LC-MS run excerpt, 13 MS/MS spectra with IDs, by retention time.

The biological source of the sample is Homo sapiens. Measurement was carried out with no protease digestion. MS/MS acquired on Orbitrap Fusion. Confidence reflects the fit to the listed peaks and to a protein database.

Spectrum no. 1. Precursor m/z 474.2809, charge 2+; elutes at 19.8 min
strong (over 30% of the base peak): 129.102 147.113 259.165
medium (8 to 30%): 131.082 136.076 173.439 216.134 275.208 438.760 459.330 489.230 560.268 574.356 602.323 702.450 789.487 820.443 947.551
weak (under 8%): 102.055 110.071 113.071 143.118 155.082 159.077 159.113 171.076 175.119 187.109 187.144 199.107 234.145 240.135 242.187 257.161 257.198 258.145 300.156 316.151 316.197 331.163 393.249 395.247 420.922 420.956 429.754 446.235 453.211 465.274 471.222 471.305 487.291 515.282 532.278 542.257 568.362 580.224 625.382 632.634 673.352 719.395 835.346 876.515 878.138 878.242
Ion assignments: y(1) +K (147.113), y(2) +K (275.208), y(4) +AI (459.330), y(5) +D (574.356), y(6) +K (702.450), y(7) +S (789.487), y(7) 2+ (395.247), y(8) +S (876.515), y(8) 2+ (438.760), b(2) +AS (159.077), b(5) +SKD (489.230), b(6) +A (560.268), b(7) +I (673.352), y(1)-H2O (129.102), y(2)-H2O (257.198), y(8)-H2O 2+ (429.754), b(5)-H2O (471.222), b(6)-H2O (542.257), a(2) (131.082), prec-H2O 2+ (465.274), prec (947.551), internal-DAI (300.156), internal-SKD (331.163)
Call: ASSKDAIKK - near certain
Modifications: none; Bonds covered: 8 of 8; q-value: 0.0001; Neutral mass: 946.547 Da

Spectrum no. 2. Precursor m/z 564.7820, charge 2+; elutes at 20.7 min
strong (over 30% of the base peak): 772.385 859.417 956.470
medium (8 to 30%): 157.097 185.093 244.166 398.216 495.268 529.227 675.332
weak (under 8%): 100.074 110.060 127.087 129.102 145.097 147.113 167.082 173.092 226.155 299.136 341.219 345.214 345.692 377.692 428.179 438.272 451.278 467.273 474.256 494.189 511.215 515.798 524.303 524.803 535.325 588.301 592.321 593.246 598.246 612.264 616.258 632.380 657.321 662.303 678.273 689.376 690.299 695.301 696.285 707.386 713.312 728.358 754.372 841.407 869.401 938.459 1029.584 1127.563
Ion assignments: y(1) +K (147.113), y(2) +P (244.166), y(3) +T (345.214), y(4) +E (474.256), y(5) +N (588.301), y(6) +S (675.332), y(7) +P (772.385), y(8) +S (859.417), y(9) +P (956.470), b(2) +AT (173.092), y(1)-H2O (129.102), y(2)-H2O (226.155), y(6)-H2O (657.321), y(7)-H2O (754.372), y(7)-H2O 2+ (377.692), y(8)-H2O (841.407), y(9)-H2O (938.459), a(2) (145.097), internal-PS-CO (157.097), internal-PS-H2O (167.082), internal-PS (185.093), internal-PSN (299.136), internal-PSNE (428.179), internal-PSNET (529.227), internal-PSPSNE (612.264)
Call: ATPSPSNETPK - near certain
Modifications: none; Bonds covered: 9 of 10; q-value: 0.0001; Neutral mass: 1127.549 Da

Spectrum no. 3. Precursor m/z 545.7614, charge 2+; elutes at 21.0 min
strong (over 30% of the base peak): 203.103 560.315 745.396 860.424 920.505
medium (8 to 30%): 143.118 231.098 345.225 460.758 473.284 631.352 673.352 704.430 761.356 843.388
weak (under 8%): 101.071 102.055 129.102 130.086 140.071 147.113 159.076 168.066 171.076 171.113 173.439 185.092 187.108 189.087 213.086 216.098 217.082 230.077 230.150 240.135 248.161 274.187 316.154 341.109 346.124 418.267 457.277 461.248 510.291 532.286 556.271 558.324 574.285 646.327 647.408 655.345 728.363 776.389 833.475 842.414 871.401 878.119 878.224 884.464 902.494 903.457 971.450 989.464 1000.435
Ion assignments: y(2) +RV (274.187), y(3) +A (345.225), y(4) +Q (473.284), y(5) +S (560.315), y(6) +A (631.352), y(7) +N (745.396), y(8) +D (860.424), y(9) +E (989.464), b(2) +TE (231.098), b(3) +D (346.124), y(7)-NH3 (728.363), y(8)-H2O (842.414), y(9)-H2O (971.450), b(2)-H2O (213.086), a(2) (203.103), internal-AS (159.076), internal-SQ (216.098), internal-DN (230.077), imm Q (101.071), imm E (102.055)
Call: TEDNASQARV - near certain
Modifications: none; Bonds covered: 8 of 9; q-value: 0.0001; Neutral mass: 1089.508 Da
Another precursor seems to contribute: AVSEGTKAVTK, 2+, precursor 545.81. Ions: y(1) (147.113), b(2) (171.113), y(2) (248.161), y(4) (418.267), y(6) (647.408), b(7) (673.352), y(7) (704.430), y(8) (833.475), y(9) (920.505)

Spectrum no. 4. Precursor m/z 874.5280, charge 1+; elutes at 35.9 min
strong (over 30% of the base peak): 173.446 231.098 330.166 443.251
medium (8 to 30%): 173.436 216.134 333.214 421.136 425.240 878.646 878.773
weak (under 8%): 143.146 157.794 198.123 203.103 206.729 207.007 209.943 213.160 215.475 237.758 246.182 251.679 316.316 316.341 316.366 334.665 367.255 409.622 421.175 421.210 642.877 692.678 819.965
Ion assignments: y(2) +KV (246.182), y(3) +S (333.214), b(2) +TE (231.098), b(3) +V (330.166), b(4) +L (443.251), b(4)-H2O (425.240), a(2) (203.103), internal-SK-H2O (198.123), internal-VL (213.160), internal-SK (216.134)
Call: TEVLVSKV - very likely
Modifications: none; Bonds covered: 5 of 7; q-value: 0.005; Neutral mass: 873.521 Da

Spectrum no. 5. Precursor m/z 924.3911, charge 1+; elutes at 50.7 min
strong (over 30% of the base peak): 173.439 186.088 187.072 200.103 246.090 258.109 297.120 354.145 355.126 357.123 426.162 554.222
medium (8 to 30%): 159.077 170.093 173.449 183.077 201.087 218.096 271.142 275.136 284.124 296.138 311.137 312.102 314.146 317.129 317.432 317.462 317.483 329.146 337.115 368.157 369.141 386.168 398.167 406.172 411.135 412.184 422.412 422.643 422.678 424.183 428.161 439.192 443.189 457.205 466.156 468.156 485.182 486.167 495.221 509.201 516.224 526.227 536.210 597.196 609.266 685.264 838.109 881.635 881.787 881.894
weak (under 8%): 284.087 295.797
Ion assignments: y(3) +MGF (354.145), b(2) +GE (187.072), b(3) +A (258.109), b(4) +Q (386.168), b(5) +A (457.205), b(4)-H2O (368.157), b(4)-NH3 (369.141), b(5)-H2O (439.192), b(6)-NH3 (554.222), b(7)-NH3 (685.264), a(2) (159.077), internal-AQA (271.142), internal-EAQ-H2O (311.137), internal-QAN (314.146), internal-ANM (317.129), internal-EAQ (329.146)
Call: GEAQANMGF - near certain
Modifications: none; Bonds covered: 5 of 8; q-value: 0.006; Neutral mass: 923.384 Da

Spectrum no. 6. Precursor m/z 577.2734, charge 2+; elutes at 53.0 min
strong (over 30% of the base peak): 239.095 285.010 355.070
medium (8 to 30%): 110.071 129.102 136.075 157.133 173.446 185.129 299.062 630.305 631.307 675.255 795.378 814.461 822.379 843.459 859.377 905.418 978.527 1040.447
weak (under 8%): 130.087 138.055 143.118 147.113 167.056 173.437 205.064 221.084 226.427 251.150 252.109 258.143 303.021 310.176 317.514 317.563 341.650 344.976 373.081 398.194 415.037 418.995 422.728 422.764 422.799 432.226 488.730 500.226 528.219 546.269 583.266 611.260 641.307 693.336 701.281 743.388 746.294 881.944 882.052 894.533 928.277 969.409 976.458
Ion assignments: y(3) +HLY (432.226), y(4) +N (546.269), y(5) +F (693.336), y(6) +E (822.379), y(7) +M[+15.9949] (969.409), y(8) +A (1040.447), b(2) +IA (185.129), b(7) (859.377), y(7)-CH4SO (905.418), y(8)-CH4SO (976.458), b(7)-CH4SO (795.378), a(2) (157.133), imm H (110.071), imm Y (136.075)
Call: IAM[+15.9949]EFNHLY - near certain
Modifications: oxidation on M3; Bonds covered: 7 of 8; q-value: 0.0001; Neutral mass: 1152.532 Da

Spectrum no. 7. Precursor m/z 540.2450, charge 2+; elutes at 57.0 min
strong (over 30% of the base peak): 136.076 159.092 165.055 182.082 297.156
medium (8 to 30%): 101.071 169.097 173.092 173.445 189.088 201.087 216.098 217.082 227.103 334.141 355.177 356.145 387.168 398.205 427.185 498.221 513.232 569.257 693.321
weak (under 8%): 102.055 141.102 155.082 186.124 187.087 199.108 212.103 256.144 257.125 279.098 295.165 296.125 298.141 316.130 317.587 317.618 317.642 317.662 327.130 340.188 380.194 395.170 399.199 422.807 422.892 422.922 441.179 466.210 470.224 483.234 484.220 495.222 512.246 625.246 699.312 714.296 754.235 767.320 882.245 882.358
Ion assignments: y(1) +Y (182.082), y(2) +N (296.125), y(6) (693.321), b(2) +AE (201.087), b(3) +W (387.168), b(4) +P (484.220), y(2)-NH3 (279.098), b(4)-H2O (466.210), a(2) (173.092), internal-PA-CO (141.102), internal-PA (169.097), internal-TN (216.098), internal-PAQ (297.156), internal-EW (316.130), internal-WPA (355.177), internal-PAQT (398.205), internal-WPAQ (483.234), internal-PAQTN (512.246), imm Q (101.071), imm E (102.055), imm Y (136.076), imm W (159.092)
Call: AEWPAQTNY - near certain
Modifications: none; Bonds covered: 5 of 8; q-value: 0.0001; Neutral mass: 1078.475 Da

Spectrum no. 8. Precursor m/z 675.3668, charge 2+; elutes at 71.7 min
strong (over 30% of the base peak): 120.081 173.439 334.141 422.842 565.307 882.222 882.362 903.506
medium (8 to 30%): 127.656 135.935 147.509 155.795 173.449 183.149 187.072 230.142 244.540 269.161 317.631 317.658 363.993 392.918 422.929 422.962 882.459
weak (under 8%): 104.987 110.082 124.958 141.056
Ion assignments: y(2) +HI (269.161), y(5) +PAQ (565.307), y(8) +PIQ (903.506), b(2) +GE (187.072), b(3) +F (334.141), b(8) (882.459), imm F (120.081)
Call: GEFLPIQPAQHI - near certain
Modifications: none; Bonds covered: 6 of 11; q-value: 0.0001; Neutral mass: 1348.719 Da

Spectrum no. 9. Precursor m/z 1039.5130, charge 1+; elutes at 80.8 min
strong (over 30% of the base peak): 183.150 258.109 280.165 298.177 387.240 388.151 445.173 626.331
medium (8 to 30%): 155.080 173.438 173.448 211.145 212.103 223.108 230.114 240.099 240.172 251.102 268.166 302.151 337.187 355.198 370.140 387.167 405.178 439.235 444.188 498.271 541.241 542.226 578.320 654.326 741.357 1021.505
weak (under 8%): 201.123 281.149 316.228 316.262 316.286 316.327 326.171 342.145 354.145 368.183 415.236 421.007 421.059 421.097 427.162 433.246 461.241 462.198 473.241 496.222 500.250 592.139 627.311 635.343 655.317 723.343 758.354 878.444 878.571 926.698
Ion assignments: y(2) +YV (281.149), y(3) +S (368.183), y(5) +PI (578.320), y(6) +G (635.343), b(2) +QE (258.109), b(3) +F (405.178), b(4) +G (462.198), b(4)-H2O (444.188), b(4)-NH3 (445.173), b(5)-H2O (541.241), b(5)-NH3 (542.226), b(6)-H2O (654.326), b(6)-NH3 (655.317), b(7)-H2O (741.357), a(2) (230.114), prec-H2O (1021.505), internal-GPI (268.166), internal-PIS-H2O (280.165), internal-PIS (298.177), internal-FGP (302.151), internal-GPIS (355.198), internal-FGPI (415.236), internal-PISY (461.241)
Call: QEFGPISYV - near certain
Modifications: none; Bonds covered: 5 of 8; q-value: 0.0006; Neutral mass: 1038.506 Da

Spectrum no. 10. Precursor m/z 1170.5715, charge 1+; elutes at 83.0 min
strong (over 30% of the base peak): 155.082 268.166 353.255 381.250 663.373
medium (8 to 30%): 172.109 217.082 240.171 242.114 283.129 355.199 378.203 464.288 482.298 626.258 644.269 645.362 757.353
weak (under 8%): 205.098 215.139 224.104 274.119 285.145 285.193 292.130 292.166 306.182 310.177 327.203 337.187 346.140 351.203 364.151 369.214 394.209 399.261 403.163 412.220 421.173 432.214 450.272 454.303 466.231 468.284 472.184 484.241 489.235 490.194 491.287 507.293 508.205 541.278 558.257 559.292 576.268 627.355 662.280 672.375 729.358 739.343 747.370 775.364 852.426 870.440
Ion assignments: y(2) +TY (283.129), y(6) (663.373), b(2) +SE (217.082), b(3) +F (364.151), b(4) +G (421.173), b(5) +S (508.205), b(7) +PG (662.280), b(8) +L (775.364), y(3)-H2O (378.203), y(4)-H2O (491.287), y(6)-H2O (645.362), b(5)-H2O (490.194), b(7)-H2O (644.269), b(8)-H2O (757.353), b(9)-H2O (870.440), a(8) (747.370), internal-GSP-H2O (224.104), internal-GSP (242.114), internal-PGL (268.166), internal-FGS-H2O (274.119), internal-FGS (292.130), internal-SPGL (355.199), internal-PGLL (381.250), internal-PGLLT (482.298)
Call: SEFGSPGLLTY - near certain
Modifications: none; Bonds covered: 7 of 10; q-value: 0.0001; Neutral mass: 1169.564 Da

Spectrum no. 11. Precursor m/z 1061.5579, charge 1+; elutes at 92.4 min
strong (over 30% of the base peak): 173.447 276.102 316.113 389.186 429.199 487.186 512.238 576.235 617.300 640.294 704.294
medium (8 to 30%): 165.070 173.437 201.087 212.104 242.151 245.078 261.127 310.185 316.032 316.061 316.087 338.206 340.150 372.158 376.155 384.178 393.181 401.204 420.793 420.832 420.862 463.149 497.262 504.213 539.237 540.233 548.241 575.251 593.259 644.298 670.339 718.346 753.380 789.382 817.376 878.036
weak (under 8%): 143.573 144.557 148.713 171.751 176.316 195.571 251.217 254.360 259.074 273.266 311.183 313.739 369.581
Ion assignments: b(2) +AE (201.087), b(3) +D (316.113), b(4) +L (429.199), b(5) +M[+15.9949] (576.235), b(6) +Q (704.294), b(7) +L (817.376), b(5)-CH4SO (512.238), b(6)-CH4SO (640.294), b(7)-CH4SO (753.380), a(4) (401.204), a(5) (548.241), a(7) (789.382), internal-DLM[+15.9949] (376.155), internal-LM[+15.9949]Q (389.186), internal-DLM[+15.9949]Q (504.213)
Call: AEDLM[+15.9949]QLLI - near certain
Modifications: oxidation on M5; Bonds covered: 6 of 8; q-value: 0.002; Neutral mass: 1060.551 Da

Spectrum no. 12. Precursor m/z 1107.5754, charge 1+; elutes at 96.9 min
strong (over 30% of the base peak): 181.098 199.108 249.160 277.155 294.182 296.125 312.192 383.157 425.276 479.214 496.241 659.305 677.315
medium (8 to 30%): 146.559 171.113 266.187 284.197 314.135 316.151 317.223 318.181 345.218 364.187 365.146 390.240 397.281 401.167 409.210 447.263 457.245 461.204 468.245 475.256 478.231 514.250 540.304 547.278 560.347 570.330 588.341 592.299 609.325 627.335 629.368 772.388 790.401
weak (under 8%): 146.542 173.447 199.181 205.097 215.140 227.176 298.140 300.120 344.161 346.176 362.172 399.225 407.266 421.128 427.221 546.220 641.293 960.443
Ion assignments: y(1) +W (205.097), y(2) +L (318.181), y(5) +PTI (629.368), b(2) +YI (277.155), b(3) +S (364.187), b(4) +D (479.214), b(6) +PT (677.315), b(7) +I (790.401), b(4)-H2O (461.204), b(6)-H2O (659.305), b(7)-H2O (772.388), a(2) (249.160), internal-PTI-H2O (294.182), internal-DPT-H2O (296.125), internal-ISD-H2O (298.140), internal-SDP (300.120), internal-PTI (312.192), internal-DPT (314.135), internal-ISD (316.151), internal-SDPT (401.167), internal-PTIL (425.276), internal-DPTI (427.221)
Call: YISDPTILW - near certain
Modifications: none; Bonds covered: 6 of 8; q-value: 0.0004; Neutral mass: 1106.568 Da

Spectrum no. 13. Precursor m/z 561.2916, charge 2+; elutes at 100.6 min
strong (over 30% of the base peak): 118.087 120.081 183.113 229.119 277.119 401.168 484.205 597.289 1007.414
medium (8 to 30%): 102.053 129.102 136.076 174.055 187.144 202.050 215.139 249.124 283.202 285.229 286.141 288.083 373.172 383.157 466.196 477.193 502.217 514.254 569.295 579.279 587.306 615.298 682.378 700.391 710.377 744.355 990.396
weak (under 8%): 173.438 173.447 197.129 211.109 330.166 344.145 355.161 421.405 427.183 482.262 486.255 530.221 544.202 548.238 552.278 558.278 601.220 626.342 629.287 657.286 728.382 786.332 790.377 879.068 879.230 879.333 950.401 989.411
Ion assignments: y(1) +V (118.087), b(2) +LT (215.139), b(5) +IDD (558.278), b(6) +G (615.298), b(7) +I (728.382), y(2)-H2O (229.119), b(2)-H2O (197.129), b(6)-H2O (597.289), b(7)-H2O (710.377), a(2) (187.144), a(6) (587.306), a(7) (700.391), internal-DGI (286.141), internal-DDG (288.083), internal-TID (330.166), internal-IDD (344.145), internal-IDDG (401.168), imm F (120.081)
Call: LTIDDGIFEV - near certain
Modifications: none; Bonds covered: 5 of 9; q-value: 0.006; Neutral mass: 1120.569 Da